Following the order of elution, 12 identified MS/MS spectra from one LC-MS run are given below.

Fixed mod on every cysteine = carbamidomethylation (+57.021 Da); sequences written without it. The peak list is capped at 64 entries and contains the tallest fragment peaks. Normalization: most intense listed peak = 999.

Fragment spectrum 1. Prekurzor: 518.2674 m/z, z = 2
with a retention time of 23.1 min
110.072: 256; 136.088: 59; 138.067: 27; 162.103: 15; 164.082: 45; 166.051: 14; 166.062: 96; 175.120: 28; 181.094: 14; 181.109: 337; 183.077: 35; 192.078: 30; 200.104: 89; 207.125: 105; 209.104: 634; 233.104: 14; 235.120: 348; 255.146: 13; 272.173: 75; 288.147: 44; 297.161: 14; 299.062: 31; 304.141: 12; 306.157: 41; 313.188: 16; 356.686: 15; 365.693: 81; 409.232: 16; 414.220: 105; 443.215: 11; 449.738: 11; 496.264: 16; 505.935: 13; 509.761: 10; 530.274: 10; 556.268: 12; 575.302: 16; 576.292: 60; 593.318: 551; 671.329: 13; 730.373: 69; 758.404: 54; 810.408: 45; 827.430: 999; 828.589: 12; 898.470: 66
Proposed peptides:
- HAPHPSHPR, probability 0.99
Calculated mass: 1034.5158 Da
Intensity explained: 87%
Matched peaks:
* 110.072 = Imm-H
* 175.120 = y1
* 181.109 = a2
* 207.125 = PH-CO internal
* 209.104 = b2
* 235.120 = PH internal
* 255.146 = y2-NH3
* 272.173 = y2
* 288.147 = b3-H2O
* 297.161 = y5 2+
* 306.157 = b3
* 356.686 = y6-H2O 2+
* 365.693 = y6 2+
* 409.232 = y3
* 414.220 = y7 2+
* 443.215 = b4
* 449.738 = y8 2+
* 496.264 = y4
* 556.268 = PHPSH internal
* 575.302 = y5-H2O
* 576.292 = y5-NH3
* 593.318 = y5
* 730.373 = y6
* 810.408 = y7-NH3
* 827.430 = y7
* 898.470 = y8

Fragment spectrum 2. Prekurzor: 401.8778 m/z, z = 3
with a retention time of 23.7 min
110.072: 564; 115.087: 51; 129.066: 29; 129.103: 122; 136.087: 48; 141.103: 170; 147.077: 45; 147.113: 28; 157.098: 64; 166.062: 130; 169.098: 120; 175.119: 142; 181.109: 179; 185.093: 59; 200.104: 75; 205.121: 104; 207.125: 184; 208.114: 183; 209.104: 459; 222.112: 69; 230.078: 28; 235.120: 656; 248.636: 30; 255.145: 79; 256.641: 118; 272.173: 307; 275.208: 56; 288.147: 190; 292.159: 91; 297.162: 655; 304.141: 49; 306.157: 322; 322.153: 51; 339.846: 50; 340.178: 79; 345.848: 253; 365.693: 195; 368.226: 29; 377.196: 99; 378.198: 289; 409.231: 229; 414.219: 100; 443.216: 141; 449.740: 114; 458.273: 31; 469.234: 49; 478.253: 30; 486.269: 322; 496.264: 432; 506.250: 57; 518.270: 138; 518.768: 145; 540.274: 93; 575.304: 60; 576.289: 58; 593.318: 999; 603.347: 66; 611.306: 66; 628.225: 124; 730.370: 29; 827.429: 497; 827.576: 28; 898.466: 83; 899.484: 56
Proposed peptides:
- APHAPHPSHPR, probability 0.99
Calculated mass: 1202.6057 Da
Intensity explained: 82%
Matched peaks:
* 110.072 = Imm-H
* 141.103 = a2
* 157.098 = PS-CO internal
* 169.098 = b2
* 175.119 = y1
* 181.109 = HA-CO internal
* 185.093 = PS internal
* 205.121 = y3 2+
* 207.125 = PH-CO internal
* 209.104 = HA internal
* 235.120 = PH internal
* 248.636 = y4 2+
* 255.145 = y2-NH3
* 272.173 = y2
* 288.147 = b3-H2O
* 297.162 = y5 2+
* 304.141 = HPS-H2O internal
* 306.157 = b3
* 322.153 = HPS internal
* 345.848 = y9 3+
* 365.693 = y6 2+
* 377.196 = b4
* 378.198 = y10 3+
* 409.231 = y3
* 414.219 = y7 2+
* 443.216 = HAPH internal
* 449.740 = y8 2+
* 478.253 = y4-H2O
* 496.264 = y4
* 506.250 = b10-H2O 2+
* 518.270 = y9 2+
* 518.768 = y9 2+ iso1
* 540.274 = PHAPH internal
* 575.304 = y5-H2O
* 576.289 = y5-NH3
* 593.318 = y5
* 611.306 = b6
* 730.370 = y6
* 827.429 = y7
* 898.466 = y8

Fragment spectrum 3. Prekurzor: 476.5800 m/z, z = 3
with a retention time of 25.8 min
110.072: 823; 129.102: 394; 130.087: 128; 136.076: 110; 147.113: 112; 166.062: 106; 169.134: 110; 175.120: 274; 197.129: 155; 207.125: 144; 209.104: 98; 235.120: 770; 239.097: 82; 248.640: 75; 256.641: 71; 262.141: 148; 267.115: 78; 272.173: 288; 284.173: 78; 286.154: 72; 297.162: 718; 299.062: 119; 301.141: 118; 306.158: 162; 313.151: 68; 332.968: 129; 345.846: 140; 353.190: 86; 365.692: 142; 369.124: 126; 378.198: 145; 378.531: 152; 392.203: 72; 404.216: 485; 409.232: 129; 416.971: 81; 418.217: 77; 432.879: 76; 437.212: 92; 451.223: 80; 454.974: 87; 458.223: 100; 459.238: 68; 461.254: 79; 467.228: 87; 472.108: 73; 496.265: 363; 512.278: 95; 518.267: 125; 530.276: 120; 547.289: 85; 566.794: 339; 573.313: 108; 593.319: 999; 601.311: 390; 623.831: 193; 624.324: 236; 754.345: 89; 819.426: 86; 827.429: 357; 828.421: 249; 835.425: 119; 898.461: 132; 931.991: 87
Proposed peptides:
- (pyro)-QLAPHAPHPSHPR, probability 0.90
Calculated mass: 1426.7218 Da
Intensity explained: 60%
Matched peaks:
* 110.072 = Imm-H
* 175.120 = y1
* 197.129 = a2
* 207.125 = PH-CO internal
* 209.104 = HA internal
* 235.120 = PH internal
* 272.173 = y2
* 297.162 = y5 2+
* 306.158 = APH internal
* 365.692 = y6 2+
* 378.198 = y10 3+
* 378.531 = y10 3+ iso1
* 392.203 = y3-NH3
* 409.232 = y3
* 418.217 = b8 2+
* 496.265 = y4
* 518.267 = y9 2+
* 530.276 = b5
* 566.794 = y10 2+
* 573.313 = a6
* 593.319 = y5
* 601.311 = b6
* 827.429 = y7
* 835.425 = b8
* 898.461 = y8

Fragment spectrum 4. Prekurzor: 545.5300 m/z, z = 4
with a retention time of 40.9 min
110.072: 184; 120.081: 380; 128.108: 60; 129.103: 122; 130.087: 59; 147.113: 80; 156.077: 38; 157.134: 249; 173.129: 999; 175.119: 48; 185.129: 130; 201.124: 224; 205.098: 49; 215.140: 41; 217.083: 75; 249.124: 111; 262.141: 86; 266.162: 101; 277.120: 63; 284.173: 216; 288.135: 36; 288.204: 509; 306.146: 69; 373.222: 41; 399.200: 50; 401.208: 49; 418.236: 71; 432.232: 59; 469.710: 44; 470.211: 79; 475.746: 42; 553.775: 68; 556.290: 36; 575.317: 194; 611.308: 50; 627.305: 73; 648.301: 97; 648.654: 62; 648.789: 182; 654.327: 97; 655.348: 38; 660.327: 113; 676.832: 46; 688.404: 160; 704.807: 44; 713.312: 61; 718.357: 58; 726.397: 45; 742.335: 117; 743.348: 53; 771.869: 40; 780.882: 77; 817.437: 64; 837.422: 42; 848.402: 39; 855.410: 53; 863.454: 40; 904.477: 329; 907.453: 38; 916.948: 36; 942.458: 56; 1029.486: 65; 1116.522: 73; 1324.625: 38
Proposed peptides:
- TVFGTLHVAHSSSLDEVDHK, probability 0.99
Calculated mass: 2178.0705 Da
Intensity explained: 50%
Matched peaks:
* 110.072 = Imm-H
* 120.081 = Imm-F
* 129.103 = y1-H2O
* 130.087 = y1-NH3
* 147.113 = y1
* 173.129 = a2
* 201.124 = b2
* 205.098 = FG internal
* 215.140 = TL internal
* 266.162 = y2-H2O
* 284.173 = y2
* 288.135 = FGT-H2O internal
* 306.146 = FGT internal
* 399.200 = y3
* 611.308 = y17 3+
* 627.305 = y5
* 660.327 = y18 3+
* 742.335 = y6
* 771.869 = y14-H2O 2+
* 780.882 = y14 2+
* 837.422 = y15 2+
* 855.410 = y7
* 907.453 = y17-H2O 2+
* 942.458 = y8
* 1029.486 = y9
* 1116.522 = y10
* 1324.625 = y12

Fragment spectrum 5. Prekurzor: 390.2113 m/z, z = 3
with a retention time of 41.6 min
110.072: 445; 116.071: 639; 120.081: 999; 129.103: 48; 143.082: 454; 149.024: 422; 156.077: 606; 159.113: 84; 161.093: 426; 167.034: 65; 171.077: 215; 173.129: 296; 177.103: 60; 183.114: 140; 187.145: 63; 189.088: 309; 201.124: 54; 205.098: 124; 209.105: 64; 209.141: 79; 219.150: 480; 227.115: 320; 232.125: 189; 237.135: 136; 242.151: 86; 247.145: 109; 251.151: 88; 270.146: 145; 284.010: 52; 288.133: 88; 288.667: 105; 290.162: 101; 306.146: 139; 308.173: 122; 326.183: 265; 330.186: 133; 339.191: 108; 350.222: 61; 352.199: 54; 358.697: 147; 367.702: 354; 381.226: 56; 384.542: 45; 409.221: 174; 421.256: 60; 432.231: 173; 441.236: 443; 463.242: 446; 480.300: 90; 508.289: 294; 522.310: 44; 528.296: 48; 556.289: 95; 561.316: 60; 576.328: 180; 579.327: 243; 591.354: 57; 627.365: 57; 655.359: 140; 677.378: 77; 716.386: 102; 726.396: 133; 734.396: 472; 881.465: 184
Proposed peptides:
- STVFGTLHVAH, probability 0.99
Calculated mass: 1167.6037 Da
Intensity explained: 73%
Matched peaks:
* 110.072 = Imm-H
* 120.081 = Imm-F
* 156.077 = y1
* 161.093 = a2
* 171.077 = b2-H2O
* 173.129 = TV-CO internal
* 177.103 = FG-CO internal
* 183.114 = TV-H2O internal
* 189.088 = b2
* 201.124 = TV internal
* 205.098 = FG internal
* 209.105 = y2-H2O
* 209.141 = HV-CO internal
* 219.150 = VF-CO internal
* 227.115 = y2
* 232.125 = y4 2+
* 237.135 = HV internal
* 247.145 = VF internal
* 251.151 = LH internal
* 270.146 = b3-H2O
* 288.133 = FGT-H2O internal
* 288.667 = y5 2+
* 306.146 = FGT internal
* 308.173 = y3-H2O
* 326.183 = y3
* 330.186 = y6-H2O 2+
* 339.191 = y6 2+
* 350.222 = LHV internal
* 352.199 = TLH internal
* 358.697 = y7-H2O 2+
* 367.702 = y7 2+
* 409.221 = GTLH internal
* 421.256 = LHVA internal
* 432.231 = y8-H2O 2+
* 441.236 = y8 2+
* 463.242 = y4
* 576.328 = y5
* 677.378 = y6
* 716.386 = y7-H2O
* 734.396 = y7
* 881.465 = y8

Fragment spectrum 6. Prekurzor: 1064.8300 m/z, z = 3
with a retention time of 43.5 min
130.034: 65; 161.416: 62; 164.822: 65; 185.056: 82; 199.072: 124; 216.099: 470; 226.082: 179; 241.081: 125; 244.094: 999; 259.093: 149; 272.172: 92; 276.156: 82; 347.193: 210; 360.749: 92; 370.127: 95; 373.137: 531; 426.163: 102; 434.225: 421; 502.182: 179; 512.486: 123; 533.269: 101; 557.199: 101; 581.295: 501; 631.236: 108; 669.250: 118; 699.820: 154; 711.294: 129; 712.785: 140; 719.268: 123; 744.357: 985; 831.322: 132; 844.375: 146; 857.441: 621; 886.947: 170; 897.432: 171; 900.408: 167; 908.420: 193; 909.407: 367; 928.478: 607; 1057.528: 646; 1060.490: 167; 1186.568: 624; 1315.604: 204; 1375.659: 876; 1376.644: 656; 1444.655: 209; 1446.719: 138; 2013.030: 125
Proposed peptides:
- (carb)-DILSVSSCPALYRNEEEEEAIYFSAEK, probability 0.99
Calculated mass: 3191.4605 Da
Intensity explained: 62%
Matched peaks:
* 216.099 = NE-CO internal
* 226.082 = NE-H2O internal
* 241.081 = EE-H2O internal
* 244.094 = NE internal
* 259.093 = EE internal
* 276.156 = y2
* 347.193 = y3
* 373.137 = NEE internal
* 434.225 = y4
* 502.182 = NEEE internal
* 581.295 = y5
* 744.357 = y6
* 844.375 = y14 2+
* 857.441 = y7
* 928.478 = y8
* 1057.528 = y9
* 1060.490 = y17 2+
* 1186.568 = b11
* 1315.604 = y11
* 1444.655 = y12

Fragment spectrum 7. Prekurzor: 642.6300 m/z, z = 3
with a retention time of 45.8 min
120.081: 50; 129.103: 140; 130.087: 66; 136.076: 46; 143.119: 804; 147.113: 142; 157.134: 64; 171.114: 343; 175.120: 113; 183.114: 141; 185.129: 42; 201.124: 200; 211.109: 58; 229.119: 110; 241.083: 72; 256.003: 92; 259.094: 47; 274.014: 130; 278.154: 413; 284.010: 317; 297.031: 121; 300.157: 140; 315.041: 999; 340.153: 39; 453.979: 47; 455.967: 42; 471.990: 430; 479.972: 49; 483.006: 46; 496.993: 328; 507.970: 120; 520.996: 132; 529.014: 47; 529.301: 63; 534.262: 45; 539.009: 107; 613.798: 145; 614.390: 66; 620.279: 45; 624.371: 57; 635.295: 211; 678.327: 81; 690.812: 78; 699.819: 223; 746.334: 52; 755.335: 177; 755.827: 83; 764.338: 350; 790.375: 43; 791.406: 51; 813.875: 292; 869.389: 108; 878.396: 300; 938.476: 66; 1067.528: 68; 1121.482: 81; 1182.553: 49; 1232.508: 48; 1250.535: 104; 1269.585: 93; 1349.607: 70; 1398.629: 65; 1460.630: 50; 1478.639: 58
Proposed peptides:
- GIEVEESDEFIREDMK, probability 0.90
Calculated mass: 1924.8724 Da
Intensity explained: 53%
Matched peaks:
* 120.081 = Imm-F
* 129.103 = y1-H2O
* 130.087 = y1-NH3
* 143.119 = a2
* 147.113 = y1
* 171.114 = b2
* 201.124 = EV-CO internal
* 211.109 = EV-H2O internal
* 229.119 = EV internal
* 241.083 = EE-H2O internal
* 259.094 = EE internal
* 278.154 = y2
* 300.157 = b3
* 534.262 = y8 2+
* 635.295 = y10 2+
* 678.327 = y5
* 690.812 = y11-H2O 2+
* 699.819 = y11 2+
* 755.335 = y12-H2O 2+
* 755.827 = y12-NH3 2+
* 764.338 = y12 2+
* 791.406 = y6
* 813.875 = y13 2+
* 869.389 = y14-H2O 2+
* 878.396 = y14 2+
* 938.476 = y7
* 1067.528 = y8
* 1182.553 = y9
* 1269.585 = y10
* 1398.629 = y11

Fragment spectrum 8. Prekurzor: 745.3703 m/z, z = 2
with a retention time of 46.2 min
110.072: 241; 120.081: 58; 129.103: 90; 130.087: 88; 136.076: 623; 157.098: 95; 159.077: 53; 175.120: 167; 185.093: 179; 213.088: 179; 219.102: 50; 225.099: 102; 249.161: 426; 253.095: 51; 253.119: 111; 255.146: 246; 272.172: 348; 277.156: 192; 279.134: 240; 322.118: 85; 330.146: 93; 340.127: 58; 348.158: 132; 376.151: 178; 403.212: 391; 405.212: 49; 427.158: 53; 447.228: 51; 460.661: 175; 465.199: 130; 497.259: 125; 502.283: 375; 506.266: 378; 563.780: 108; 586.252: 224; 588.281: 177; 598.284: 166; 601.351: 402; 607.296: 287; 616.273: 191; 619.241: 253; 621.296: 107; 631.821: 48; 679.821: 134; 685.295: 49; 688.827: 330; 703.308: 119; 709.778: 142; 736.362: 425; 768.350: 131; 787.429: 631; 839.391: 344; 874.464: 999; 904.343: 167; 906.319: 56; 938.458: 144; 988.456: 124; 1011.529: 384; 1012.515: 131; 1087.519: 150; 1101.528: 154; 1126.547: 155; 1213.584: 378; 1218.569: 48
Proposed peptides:
- LYSDHSWVVMPR, probability 0.99
Calculated mass: 1488.7184 Da
Intensity explained: 70%
Matched peaks:
* 110.072 = Imm-H
* 136.076 = Imm-Y
* 175.120 = y1
* 225.099 = HS internal
* 249.161 = a2
* 253.095 = DH internal
* 255.146 = y2-NH3
* 272.172 = y2
* 277.156 = b2
* 322.118 = SDH-H2O internal
* 340.127 = SDH internal
* 403.212 = y3
* 427.158 = SDHS internal
* 497.259 = y8-H2O 2+
* 502.283 = y4
* 506.266 = y8 2+
* 563.780 = y9 2+
* 588.281 = a5
* 598.284 = y10-H2O 2+
* 601.351 = y5
* 607.296 = y10 2+
* 616.273 = b5
* 679.821 = y11-H2O 2+
* 685.295 = b6-H2O
* 688.827 = y11 2+
* 703.308 = b6
* 736.362 = parent-H2O 2+
* 787.429 = y6
* 874.464 = y7
* 988.456 = b8
* 1011.529 = y8
* 1087.519 = b9
* 1126.547 = y9
* 1213.584 = y10
* 1218.569 = b10

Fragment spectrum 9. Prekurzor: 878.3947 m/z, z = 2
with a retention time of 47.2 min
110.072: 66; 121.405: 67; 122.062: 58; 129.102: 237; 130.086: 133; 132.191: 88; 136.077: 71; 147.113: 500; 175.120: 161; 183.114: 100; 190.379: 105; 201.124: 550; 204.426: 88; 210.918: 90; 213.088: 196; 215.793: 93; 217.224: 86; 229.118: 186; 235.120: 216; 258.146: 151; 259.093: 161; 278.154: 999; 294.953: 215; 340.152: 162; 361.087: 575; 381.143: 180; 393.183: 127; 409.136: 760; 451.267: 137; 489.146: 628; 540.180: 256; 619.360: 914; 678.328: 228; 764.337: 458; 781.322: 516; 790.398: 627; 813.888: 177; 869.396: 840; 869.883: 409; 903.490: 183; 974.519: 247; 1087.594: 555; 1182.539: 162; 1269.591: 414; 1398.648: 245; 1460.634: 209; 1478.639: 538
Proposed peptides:
- EVEESDEFIREDMK, probability 0.99
Calculated mass: 1754.7669 Da
Intensity explained: 46%
Matched peaks:
* 129.102 = y1-H2O
* 130.086 = y1-NH3
* 147.113 = y1
* 201.124 = a2
* 229.118 = b2
* 259.093 = EE internal
* 278.154 = y2
* 340.152 = b3-H2O
* 393.183 = y3
* 678.328 = y5
* 764.337 = y12 2+
* 869.396 = parent-H2O 2+
* 869.883 = parent-NH3 2+
* 1182.539 = y9
* 1269.591 = y10
* 1398.648 = y11
* 1460.634 = b12-H2O
* 1478.639 = b12

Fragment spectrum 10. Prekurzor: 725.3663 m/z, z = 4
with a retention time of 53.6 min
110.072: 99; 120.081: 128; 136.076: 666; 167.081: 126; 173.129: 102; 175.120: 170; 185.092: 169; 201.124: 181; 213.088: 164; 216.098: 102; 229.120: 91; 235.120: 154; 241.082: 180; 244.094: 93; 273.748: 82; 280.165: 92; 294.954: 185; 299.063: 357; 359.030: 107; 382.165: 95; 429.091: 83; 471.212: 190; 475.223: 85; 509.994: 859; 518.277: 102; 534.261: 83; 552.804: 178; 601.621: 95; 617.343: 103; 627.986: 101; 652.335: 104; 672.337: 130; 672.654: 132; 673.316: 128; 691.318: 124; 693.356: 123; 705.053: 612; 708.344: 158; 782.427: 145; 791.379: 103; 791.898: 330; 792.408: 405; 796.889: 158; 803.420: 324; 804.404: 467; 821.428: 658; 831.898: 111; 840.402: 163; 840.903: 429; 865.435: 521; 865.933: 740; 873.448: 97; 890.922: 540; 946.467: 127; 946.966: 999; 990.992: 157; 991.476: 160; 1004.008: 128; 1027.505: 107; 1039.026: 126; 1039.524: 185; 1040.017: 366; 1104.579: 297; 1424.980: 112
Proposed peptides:
- QIAHNSGLPSLTSSLYSDHSWVVM(ox)PR, probability 0.90
Calculated mass: 2897.4130 Da
Intensity explained: 32%
Matched peaks:
* 110.072 = Imm-H
* 136.076 = Imm-Y
* 175.120 = y1
* 518.277 = y4
* 617.343 = y5
* 691.318 = b7-NH3
* 708.344 = b7
* 796.889 = y13 2+
* 803.420 = y6
* 804.404 = b8-NH3
* 821.428 = b8
* 831.898 = y14-NH3 2+
* 840.402 = y14 2+
* 890.922 = y15 2+
* 990.992 = y17 2+
* 1027.505 = y8
* 1039.524 = y18 2+
* 1040.017 = y18 2+ iso1

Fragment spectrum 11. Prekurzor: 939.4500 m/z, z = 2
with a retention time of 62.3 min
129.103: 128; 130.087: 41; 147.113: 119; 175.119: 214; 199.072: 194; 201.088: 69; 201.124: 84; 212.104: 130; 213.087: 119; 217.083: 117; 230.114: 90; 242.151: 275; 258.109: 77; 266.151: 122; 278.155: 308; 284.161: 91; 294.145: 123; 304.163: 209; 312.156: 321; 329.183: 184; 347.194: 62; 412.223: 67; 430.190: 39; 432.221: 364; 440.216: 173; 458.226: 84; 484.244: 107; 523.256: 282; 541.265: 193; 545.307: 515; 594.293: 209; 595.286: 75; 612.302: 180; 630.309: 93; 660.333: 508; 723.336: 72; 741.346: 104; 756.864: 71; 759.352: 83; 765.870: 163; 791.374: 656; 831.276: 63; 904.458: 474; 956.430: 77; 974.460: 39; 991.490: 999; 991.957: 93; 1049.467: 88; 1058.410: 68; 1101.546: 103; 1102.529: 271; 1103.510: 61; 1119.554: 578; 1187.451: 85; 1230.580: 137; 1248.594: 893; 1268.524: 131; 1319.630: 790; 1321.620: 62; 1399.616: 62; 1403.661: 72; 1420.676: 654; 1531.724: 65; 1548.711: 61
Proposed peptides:
- ESLQTAEQSLMDLQER, probability 0.99
Calculated mass: 1876.8837 Da
Intensity explained: 78%
Matched peaks:
* 175.119 = y1
* 199.072 = b2-H2O
* 201.088 = AE internal
* 201.124 = SL internal
* 212.104 = QT-H2O internal
* 217.083 = b2
* 230.114 = QT internal
* 242.151 = LQ internal
* 258.109 = EQ internal
* 304.163 = y2
* 312.156 = b3-H2O
* 329.183 = SLQ internal
* 432.221 = y3
* 440.216 = b4-H2O
* 458.226 = b4
* 541.265 = b5-H2O
* 545.307 = y4
* 612.302 = b6-H2O
* 630.309 = b6
* 660.333 = y5
* 741.346 = b7-H2O
* 759.352 = b7
* 765.870 = y13-H2O 2+
* 791.374 = y6
* 904.458 = y7
* 956.430 = b9-H2O
* 991.490 = y8
* 1101.546 = y9-H2O
* 1102.529 = y9-NH3
* 1119.554 = y9
* 1230.580 = y10-H2O
* 1248.594 = y10
* 1319.630 = y11
* 1403.661 = y12-NH3
* 1420.676 = y12
* 1531.724 = y13-NH3

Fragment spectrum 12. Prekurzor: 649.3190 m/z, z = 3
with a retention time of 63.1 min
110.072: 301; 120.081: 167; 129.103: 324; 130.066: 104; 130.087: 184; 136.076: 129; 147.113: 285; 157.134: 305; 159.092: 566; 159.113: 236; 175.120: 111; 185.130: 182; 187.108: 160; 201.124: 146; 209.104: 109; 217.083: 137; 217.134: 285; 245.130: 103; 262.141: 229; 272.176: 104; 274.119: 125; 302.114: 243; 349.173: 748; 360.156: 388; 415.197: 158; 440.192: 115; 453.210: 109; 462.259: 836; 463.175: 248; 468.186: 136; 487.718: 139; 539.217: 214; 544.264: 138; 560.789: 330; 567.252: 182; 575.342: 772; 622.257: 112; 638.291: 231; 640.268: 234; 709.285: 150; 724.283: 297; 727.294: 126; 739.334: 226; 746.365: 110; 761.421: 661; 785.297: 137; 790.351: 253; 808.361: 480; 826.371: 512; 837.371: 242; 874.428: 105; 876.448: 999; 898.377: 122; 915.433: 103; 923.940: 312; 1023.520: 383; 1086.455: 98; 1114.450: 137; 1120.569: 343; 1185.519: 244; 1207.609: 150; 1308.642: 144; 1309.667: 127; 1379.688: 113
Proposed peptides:
- VSDQHATSPFDWLLSDK, probability 0.99
Calculated mass: 1944.9218 Da
Intensity explained: 74%
Matched peaks:
* 110.072 = Imm-H
* 120.081 = Imm-F
* 129.103 = y1-H2O
* 130.087 = y1-NH3
* 147.113 = y1
* 159.092 = Imm-W
* 159.113 = a2
* 187.108 = b2
* 201.124 = LS internal
* 209.104 = HA internal
* 217.134 = PF-CO internal
* 245.130 = PF internal
* 262.141 = y2
* 274.119 = DW-CO internal
* 302.114 = DW internal
* 349.173 = y3
* 360.156 = PFD internal
* 415.197 = DWL internal
* 453.210 = b9-H2O 2+
* 462.259 = y4
* 468.186 = SDQH internal
* 560.789 = y9 2+
* 567.252 = b5
* 575.342 = y5
* 638.291 = b6
* 739.334 = b7
* 761.421 = y6
* 808.361 = b8-H2O
* 826.371 = b8
* 876.448 = y7
* 923.940 = y16 2+
* 1023.520 = y8
* 1120.569 = y9
* 1185.519 = b11
* 1207.609 = y10
* 1308.642 = y11
* 1379.688 = y12

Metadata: Sample source (organism): Homo sapiens. The data were collected using HCD fragmentation.